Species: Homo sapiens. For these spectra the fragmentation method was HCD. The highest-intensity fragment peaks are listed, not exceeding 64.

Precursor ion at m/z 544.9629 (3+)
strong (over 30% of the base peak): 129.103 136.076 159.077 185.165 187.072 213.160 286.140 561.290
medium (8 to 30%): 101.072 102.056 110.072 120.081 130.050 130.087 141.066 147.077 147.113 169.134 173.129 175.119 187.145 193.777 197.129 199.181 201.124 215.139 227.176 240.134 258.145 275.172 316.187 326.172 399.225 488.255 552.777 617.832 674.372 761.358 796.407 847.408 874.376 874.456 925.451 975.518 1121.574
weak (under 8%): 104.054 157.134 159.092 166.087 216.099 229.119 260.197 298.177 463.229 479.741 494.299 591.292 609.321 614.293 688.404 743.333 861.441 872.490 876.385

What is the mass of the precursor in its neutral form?
A neutral mass of 1631.867 Da follows from (m/z − 1.00728) × 3.

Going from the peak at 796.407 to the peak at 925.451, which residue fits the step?
The gap equals 129.044 and corresponds to glutamate (E), which has a residue mass of 129.043.

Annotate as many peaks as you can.
  101.072 immonium Q
  102.056 immonium E
  110.072 immonium H
  130.050 y1-NH3
  147.077 y1
  159.077 a2
  169.134 PV-CO internal
  185.165 VL-CO internal
  187.072 b2
  197.129 PV internal
  199.181 LL-CO internal
  201.124 EV-CO internal
  213.160 VL internal
  227.176 LL internal
  229.119 EV internal
  258.145 a3
  275.172 y2
  286.140 b3
  326.172 PVE internal
  399.225 b4
  463.229 y7²⁺
  494.299 b5-H2O
  552.777 y9-NH3²⁺
  561.290 y9²⁺
  591.292 PVEHQ internal
  609.321 y10-NH3²⁺
  617.832 y10²⁺
  674.372 y11²⁺
  796.407 y6
  925.451 y7
  1121.574 y9

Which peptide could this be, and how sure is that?
GEVLLPVEHQQQKQ (0.99)

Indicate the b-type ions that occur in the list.
b2, b3 and b4.